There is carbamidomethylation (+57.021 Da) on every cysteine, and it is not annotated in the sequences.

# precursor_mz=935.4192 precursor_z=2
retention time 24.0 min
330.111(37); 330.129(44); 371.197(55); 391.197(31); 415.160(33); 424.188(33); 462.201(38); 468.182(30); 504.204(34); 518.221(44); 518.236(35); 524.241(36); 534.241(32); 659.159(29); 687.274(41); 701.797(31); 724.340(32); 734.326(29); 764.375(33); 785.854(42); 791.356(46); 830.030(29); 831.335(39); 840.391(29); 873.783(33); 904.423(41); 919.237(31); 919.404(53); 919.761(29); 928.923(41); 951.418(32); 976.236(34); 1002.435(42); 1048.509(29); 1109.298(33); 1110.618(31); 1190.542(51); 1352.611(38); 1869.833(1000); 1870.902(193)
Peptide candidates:
* LGEAM(ox)YAAQQGSAEGGDAK [probable]
Modifications: oxidation on M5 | Elemental formula: C76H120N22O31S | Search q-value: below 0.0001 | From protein: Chaperone protein DnaK (dnaK, P20442) | Protein's organism: Caulobacter vibrioides
Interpreted peaks: 371.197 is b(4); 518.221 is b(5); 524.241 is y(11) 2+; 734.326 is y(8); 785.854 is y(16) 2+; 791.356 is y(9); 919.404 is y(10); 951.418 is b(9); 1352.611 is y(14); 1869.833 is prec

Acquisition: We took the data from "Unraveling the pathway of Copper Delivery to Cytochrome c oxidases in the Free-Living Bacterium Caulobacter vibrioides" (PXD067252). The sample was taken from Caulobacter vibrioides NA1000. The sample: strain: NA1000; material: whole cells. Proteins were proteolysed with trypsin. Instrument | timsTOF Pro.